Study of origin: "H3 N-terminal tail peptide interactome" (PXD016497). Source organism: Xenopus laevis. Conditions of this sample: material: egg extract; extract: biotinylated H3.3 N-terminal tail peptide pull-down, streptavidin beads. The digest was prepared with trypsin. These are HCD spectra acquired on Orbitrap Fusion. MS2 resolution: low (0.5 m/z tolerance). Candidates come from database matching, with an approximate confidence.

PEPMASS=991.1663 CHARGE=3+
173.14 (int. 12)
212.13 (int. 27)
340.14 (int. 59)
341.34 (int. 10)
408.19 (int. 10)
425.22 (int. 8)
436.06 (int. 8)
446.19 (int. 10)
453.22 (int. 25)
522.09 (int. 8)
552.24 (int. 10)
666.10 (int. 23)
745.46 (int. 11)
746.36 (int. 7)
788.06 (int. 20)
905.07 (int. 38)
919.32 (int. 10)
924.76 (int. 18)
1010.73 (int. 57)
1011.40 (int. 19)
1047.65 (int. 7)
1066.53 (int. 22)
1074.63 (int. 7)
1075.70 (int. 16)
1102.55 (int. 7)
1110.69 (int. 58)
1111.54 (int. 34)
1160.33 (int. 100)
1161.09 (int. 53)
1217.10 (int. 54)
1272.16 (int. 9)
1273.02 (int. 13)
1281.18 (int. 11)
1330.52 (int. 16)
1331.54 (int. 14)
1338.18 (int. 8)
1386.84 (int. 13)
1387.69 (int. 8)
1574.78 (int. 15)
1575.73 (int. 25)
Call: SLPNQIVAEPNPHPFPSVQQMQQTQR - probable, 90%
Calculated mass: 2970.4770 Da
Precursor error: +0.0 ppm
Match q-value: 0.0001
Protein's organism: Xenopus laevis
Precursor neutral mass: 2970.477 Da
Order taken from the database: S1-L2, P3-Q5, A8-E9, P10-N11, P12-H13, P14-F15, P16-V18, Q20-R26
Peak annotations:
1160.33,y20 2+
1110.69,y19 2+
1010.73,y17 2+
1217.10,y21 2+
905.07,y15 2+
666.10,y11 2+
788.06,y13 2+
924.76,y24 3+
1330.52,y11
1574.78,y13
1331.54,y11 13C
173.14,a2
919.32,y7
1047.65,y8